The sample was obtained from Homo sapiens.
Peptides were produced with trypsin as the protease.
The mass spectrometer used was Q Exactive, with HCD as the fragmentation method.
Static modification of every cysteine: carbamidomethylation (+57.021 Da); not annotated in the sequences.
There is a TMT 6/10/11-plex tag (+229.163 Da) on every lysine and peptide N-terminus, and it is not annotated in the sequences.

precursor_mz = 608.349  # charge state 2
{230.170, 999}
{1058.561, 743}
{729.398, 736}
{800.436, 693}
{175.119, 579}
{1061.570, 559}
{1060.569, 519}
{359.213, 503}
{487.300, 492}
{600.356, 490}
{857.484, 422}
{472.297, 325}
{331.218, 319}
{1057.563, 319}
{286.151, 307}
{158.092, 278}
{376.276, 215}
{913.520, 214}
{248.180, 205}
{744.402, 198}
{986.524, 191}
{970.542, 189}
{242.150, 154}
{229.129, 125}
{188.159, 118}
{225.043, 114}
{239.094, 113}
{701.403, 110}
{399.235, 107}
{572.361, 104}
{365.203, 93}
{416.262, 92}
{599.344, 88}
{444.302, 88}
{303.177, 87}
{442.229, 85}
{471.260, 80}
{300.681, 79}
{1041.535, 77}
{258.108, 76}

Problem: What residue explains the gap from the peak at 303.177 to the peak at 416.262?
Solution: Gap 113.085: leucine or isoleucine (L/I), residue mass 113.084.

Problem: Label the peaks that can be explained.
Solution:
175.12  y1 +R
303.18  y3 +GA
416.26  y4 +L
487.30  y5 +A
744.40  y7 +QE
857.48  y8 +L
359.21  b1 +E
472.30  b2 +L
600.36  b3 +Q
729.40  b4 +E
800.44  b5 +A
913.52  b6 +L
970.54  b7 +G
158.09  y1-NH3
229.13  y2-NH3
286.15  y3-NH3
399.24  y4-NH3
331.22  a1
444.30  a2
572.36  a3
701.40  a4
599.34  precursor-H2O++
242.15  LQ internal
258.11  QE internal
442.23  LQEA internal
230.17  whole tag

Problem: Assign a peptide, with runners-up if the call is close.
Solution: ELQEALGAR, confident

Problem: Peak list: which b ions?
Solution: b1, b2, b3, b4, b5, b6 and b7.

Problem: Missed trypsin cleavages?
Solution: There are none.

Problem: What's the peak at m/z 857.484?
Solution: The identity of the m/z 857.484 peak is y8: the last 8 residues (LQEALGAR), charge 1+.

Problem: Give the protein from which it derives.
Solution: Synemin (SYNM, O15061), residues 119 to 127.